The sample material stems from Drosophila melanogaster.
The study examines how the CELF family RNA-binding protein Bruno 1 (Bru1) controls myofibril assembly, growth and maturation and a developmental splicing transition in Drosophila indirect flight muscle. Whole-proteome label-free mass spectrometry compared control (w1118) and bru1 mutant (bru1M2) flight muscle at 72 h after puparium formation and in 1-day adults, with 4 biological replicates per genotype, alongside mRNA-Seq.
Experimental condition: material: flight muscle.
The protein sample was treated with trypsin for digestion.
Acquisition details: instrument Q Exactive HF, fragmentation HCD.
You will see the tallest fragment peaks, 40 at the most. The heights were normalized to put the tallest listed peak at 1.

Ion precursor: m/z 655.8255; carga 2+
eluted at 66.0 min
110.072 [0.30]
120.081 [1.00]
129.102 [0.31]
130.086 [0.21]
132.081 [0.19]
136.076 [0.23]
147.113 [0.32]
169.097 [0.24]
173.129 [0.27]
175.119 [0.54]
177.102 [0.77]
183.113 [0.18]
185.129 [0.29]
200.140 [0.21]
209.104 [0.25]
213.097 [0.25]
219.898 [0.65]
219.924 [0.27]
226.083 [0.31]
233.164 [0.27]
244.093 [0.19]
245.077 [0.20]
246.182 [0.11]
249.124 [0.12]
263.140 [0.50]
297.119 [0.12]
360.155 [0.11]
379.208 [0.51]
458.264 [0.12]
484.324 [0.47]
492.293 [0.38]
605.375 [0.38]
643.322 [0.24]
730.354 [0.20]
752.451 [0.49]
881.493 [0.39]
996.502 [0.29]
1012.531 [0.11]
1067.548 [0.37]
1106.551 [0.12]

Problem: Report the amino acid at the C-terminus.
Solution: Arginine, written R.

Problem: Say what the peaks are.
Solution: {"175.119": "y1 +R", "379.208": "y3 +GF", "492.293": "y4 +L", "605.375": "y5 +L", "752.451": "y6 +F", "881.493": "y7 +E", "996.502": "y8 +D", "1067.548": "y9 +A", "244.093": "b2 +EN", "226.083": "b2-H2O", "297.119": "b3-H2O", "120.081": "immonium F"}

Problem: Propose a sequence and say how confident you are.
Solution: ENADEFLLGFR [confident]

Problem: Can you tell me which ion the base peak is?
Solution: m/z 120.081 is immonium F: the immonium ion of phenylalanine.

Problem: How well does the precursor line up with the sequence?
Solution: The theoretical m/z is 655.8224, which gives an error of +4.7 ppm.